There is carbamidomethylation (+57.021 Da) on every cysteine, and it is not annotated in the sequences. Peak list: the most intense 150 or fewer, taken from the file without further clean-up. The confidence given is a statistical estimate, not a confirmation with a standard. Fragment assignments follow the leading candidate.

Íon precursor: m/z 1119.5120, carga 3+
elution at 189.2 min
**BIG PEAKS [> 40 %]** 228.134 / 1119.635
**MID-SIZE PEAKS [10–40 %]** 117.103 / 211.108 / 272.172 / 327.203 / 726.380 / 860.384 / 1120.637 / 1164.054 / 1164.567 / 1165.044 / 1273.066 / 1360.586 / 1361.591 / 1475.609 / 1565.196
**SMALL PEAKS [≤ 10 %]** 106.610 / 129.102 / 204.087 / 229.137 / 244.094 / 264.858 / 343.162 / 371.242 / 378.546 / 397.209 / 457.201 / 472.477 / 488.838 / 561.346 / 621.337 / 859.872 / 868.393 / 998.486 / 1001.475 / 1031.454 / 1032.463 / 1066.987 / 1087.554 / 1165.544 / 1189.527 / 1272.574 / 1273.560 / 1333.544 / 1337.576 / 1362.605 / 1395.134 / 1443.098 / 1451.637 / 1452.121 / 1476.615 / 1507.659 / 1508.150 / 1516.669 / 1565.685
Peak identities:
ion	m/z
b2	228.134
y2	272.172
b2-NH3	211.108
y12	1360.586
y12 iso1	1361.591
y21²⁺	1164.054
b3	327.203
y23²⁺ iso1	1273.066
y28²⁺	1565.196
y13	1475.609
y7	868.393
y23²⁺ iso2	1273.560
y26²⁺	1451.637
y28²⁺ iso1	1565.685
y13 iso1	1476.615
y15²⁺	859.872
y23²⁺	1272.574
y10	1189.527
b2 iso1	229.137
y8	1031.454
VQD internal	343.162
y26-NH3²⁺	1443.098
y18²⁺	1001.475
y8 iso1	1032.463
PVEA internal	397.209
y5	621.337
y3	371.242
b12-H2O	1337.576
y12 iso2	1362.605
QD internal	244.094
VQDN internal	457.201
Hits:
  VQVQDNEGCPVEALVKDN[+0.9840]GNGTYSCSYVPR [good, 90%]
  VQVQDNEGCPVEALVKDNGN[+0.9840]GTYSCSYVPR [speculative, 10%]
The doubt is over which residue is modified.
Mods: deamidation on N18
Monoisotopic mass: 3355.5085 Da
Precursor error: +1.7 ppm
Share of listed intensity explained: 54%
Bonds covered: 15 of 29
Source protein: Filamin-A (FLNA, P21333)

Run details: Organism(s): Homo sapiens. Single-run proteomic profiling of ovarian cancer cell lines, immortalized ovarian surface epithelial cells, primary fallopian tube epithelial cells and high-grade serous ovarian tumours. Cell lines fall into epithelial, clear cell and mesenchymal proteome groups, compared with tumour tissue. Recorded for this sample: material: cell line; strain: PEO1. Proteins were cut into peptides with trypsin. Acquired with HCD fragmentation.